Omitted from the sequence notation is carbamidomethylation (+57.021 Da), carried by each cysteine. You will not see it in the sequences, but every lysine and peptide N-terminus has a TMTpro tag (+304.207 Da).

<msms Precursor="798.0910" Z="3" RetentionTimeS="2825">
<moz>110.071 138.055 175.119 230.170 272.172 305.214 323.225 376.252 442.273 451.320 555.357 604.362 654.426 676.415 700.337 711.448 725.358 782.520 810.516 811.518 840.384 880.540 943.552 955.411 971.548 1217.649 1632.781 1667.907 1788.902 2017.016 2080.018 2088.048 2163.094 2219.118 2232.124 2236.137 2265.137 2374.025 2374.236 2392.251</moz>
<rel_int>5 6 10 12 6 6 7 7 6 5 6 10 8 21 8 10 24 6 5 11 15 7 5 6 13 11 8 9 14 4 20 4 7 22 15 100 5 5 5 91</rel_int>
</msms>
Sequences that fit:
#1 AIDSSNLKDDYSTAQR: 0.90
PTMs: only the fixed ones | Elemental formula: C89[13C]14H168N24[15N]4O36 | Error: -0.6 ppm | Share of listed intensity explained: 36% | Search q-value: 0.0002 | Residues whose order the peaks leave open: I2-D3, S4-K8, Y11-Q15
Peak assignments: 175.119 y1 | 725.358 y6 | 840.384 y7 | 955.411 y8 | 1788.902 y13 | 2017.016 y15 | 376.252 b1 | 604.362 b3 | 1667.907 b10 | 2392.251 p | 305.214 whole tag

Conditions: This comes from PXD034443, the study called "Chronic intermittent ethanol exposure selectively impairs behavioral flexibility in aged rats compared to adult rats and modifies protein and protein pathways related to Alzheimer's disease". Species: Rattus norvegicus. Sample conditions: material: hippocampus; time: young adult (8 weeks old at start); tmt mix: ethanol gavage and water gavage rats; fraction: 23. The proteins underwent trypsin digestion. These spectra were measured on Q Exactive HF.